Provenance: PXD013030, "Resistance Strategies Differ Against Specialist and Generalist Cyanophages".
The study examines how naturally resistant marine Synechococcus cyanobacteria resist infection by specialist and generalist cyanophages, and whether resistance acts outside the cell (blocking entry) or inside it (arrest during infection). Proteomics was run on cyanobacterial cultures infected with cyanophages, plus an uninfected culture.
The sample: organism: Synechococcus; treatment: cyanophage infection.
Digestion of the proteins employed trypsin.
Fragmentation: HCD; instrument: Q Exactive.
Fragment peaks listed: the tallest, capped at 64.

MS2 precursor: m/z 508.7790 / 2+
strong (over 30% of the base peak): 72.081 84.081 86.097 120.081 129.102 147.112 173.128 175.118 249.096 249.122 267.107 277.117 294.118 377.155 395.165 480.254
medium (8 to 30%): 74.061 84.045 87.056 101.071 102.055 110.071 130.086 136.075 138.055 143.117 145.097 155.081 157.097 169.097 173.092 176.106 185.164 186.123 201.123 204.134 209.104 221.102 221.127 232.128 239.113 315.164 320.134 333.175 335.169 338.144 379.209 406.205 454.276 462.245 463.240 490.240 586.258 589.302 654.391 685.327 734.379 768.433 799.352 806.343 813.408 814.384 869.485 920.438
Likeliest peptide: FTNTVH[Carbamidomethyl]IK, probability 70%
Neutral mass: 1015.543 Da
Peaks accounted for:
72.08,imm V
120.08,imm F
86.10,imm L/I
129.10,y1-H2O
84.08,imm K-NH3
249.12,b2
147.11,y1
110.07,imm H
221.13,a2
768.43,y6
74.06,imm T
130.09,y1-NH3
87.06,imm N
315.16,int(NTV)
335.17,a3
869.49,y7
654.39,y5
454.28,y3